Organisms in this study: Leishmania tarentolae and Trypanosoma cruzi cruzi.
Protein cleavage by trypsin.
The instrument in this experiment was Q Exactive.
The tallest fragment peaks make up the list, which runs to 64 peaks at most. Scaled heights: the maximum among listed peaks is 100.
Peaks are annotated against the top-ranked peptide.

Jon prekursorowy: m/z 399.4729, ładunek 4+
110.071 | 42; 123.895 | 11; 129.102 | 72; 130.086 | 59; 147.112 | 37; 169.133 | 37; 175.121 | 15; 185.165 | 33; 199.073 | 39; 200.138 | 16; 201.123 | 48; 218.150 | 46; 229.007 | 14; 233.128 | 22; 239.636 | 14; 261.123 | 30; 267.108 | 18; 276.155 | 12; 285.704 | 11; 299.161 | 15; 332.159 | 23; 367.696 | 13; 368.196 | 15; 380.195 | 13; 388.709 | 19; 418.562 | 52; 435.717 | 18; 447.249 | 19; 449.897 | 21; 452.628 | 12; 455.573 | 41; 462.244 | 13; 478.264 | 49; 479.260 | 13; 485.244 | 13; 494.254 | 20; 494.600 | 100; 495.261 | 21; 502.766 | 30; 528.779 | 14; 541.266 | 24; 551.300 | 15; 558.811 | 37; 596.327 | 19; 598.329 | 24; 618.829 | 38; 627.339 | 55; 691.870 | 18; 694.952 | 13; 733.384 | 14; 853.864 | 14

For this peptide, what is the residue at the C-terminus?
Residue: lysine (K).

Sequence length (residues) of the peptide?
It has 13 residues.

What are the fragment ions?
110.071	imm H
129.102	y1-18
130.086	y1-17
147.112	y1
185.165	a2
200.138	y2-18
201.123	y2-17
218.150	y2
233.128	internal PY-28
239.636	y4^2+
261.123	internal PY
267.108	internal EH
332.159	internal PYA
418.562	y10^3+
478.264	y4
479.260	b4
494.600	y12^3+
551.300	internal EHKR
558.811	y9^2+
618.829	y10-17^2+
627.339	y10^2+

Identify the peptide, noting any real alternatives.
IVEHKREPQPYAK [99%]